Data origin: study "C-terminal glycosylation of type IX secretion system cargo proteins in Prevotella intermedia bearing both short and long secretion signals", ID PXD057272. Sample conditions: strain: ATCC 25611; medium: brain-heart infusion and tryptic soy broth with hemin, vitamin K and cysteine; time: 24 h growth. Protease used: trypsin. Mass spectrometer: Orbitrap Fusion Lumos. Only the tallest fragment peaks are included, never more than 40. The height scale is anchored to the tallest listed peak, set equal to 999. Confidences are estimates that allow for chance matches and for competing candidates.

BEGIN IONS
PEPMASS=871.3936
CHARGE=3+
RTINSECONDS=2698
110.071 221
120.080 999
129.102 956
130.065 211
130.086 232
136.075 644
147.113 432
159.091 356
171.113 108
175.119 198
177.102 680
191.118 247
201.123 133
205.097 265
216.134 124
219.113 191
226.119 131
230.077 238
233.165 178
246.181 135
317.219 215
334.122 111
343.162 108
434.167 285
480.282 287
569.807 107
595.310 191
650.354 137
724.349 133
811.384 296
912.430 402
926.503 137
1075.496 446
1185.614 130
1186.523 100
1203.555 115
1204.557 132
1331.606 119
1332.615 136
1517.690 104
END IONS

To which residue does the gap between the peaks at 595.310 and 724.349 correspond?
The gap equals 129.039 and corresponds to glutamate (E), which has a residue mass of 129.043.

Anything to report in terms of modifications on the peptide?
Yes, oxidation on M9.

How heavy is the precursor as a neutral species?
The calculation (m/z − 1.00728) × 3 returns 2611.159 Da.

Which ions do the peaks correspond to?
y1 +K = 147.113 | y2 +V = 246.181 | y3 +A = 317.219 | y4 +Y = 480.282 | y5 +D = 595.310 | y6 +E = 724.349 | y7 +S = 811.384 | y8 +T = 912.430 | y9 +Y = 1075.496 | y10 +Q = 1203.555 | y12 +GA = 1331.606 | y13 +W = 1517.690 | y20²⁺ = 1204.557 | b2 +GF = 205.097 | b4 +ND = 434.167 | y1-H2O = 129.102 | y1-NH3 = 130.086 | y10-NH3 = 1186.523 | a2 = 177.102 | internal AV = 171.113 | internal IS = 201.123 | internal SK = 216.134 | internal ND = 230.077 | internal WM(ox) = 334.122 | internal NDI = 343.162 | imm. F = 120.080 | imm. Y = 136.075 | imm. W = 159.091 | y12+i = 1332.615

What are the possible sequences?
GFNDISKWM(ox)WGAQYTSEDYAVK [0.99]